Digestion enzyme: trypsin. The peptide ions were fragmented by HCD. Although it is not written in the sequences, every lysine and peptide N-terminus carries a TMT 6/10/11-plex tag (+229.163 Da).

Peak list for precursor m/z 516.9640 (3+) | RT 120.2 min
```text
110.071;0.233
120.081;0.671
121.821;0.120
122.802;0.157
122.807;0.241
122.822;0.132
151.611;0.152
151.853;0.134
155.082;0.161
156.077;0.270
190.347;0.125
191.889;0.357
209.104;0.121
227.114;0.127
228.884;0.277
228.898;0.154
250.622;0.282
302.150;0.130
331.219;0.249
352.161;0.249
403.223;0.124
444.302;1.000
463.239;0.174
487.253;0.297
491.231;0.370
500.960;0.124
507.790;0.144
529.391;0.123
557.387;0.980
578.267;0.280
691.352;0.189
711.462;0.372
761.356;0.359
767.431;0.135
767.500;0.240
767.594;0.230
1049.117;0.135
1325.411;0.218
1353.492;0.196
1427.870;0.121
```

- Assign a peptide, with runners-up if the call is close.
  1. TLIPGFIDVHAH: 99%

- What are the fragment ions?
  imm. H 110.071, imm. F 120.081, internal PG 155.082, y1 156.077, y2-18 209.104, y2 227.114, internal PGF 302.150, b1 331.219, internal DVH 352.161, b2 444.302, y4 463.239, a3 529.391, b3 557.387, y5 578.267, y6 691.352, b5 711.462

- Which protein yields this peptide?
  N-acetylglucosamine-6-phosphate deacetylase (BWR10_08860, A0AAX0K2D1), residues 53 to 64 (not unique: other genes encoding it, 1).

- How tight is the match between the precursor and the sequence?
  theoretical_mz=516.9627; error=+2.5 ppm.